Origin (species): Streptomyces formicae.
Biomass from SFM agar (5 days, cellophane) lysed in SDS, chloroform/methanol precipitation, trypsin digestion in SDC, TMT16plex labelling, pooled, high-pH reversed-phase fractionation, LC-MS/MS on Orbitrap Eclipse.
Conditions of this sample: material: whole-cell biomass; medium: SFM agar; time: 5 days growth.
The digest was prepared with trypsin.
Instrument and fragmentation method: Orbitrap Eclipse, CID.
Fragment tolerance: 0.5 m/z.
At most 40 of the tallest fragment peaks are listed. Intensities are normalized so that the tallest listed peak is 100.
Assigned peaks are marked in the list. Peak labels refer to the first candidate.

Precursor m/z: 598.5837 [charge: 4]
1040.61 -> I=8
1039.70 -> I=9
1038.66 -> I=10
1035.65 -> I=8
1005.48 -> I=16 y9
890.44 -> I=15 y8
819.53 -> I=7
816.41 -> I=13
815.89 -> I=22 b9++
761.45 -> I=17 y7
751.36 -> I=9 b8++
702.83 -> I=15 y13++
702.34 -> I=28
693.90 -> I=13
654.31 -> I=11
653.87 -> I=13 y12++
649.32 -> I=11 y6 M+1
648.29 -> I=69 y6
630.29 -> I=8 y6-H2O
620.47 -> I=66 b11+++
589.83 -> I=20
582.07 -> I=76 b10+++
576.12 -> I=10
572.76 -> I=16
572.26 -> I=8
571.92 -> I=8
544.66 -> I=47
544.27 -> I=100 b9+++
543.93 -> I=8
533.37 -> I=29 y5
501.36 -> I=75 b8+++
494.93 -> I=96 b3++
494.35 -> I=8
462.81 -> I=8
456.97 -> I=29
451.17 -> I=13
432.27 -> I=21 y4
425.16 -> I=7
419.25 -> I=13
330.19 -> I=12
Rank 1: (tmtpro)-HNK(tmtpro)PTSLDEIDTGSLR (0.99)
Formula: C90[13C]14H173N25[15N]4O34
Theoretical neutral mass: 2390.3051 Da
Precursor error: +0.3 ppm
Intensity explained: 68%
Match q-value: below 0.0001
Protein: Transcriptional regulator, TetR family (KY5_3367c, A0A291QA88)
Taxon: Streptomyces formicae
Neutral mass: 2390.306 Da
Order not fixed by the main ion series: H1-K3, T5-L7, G13-R16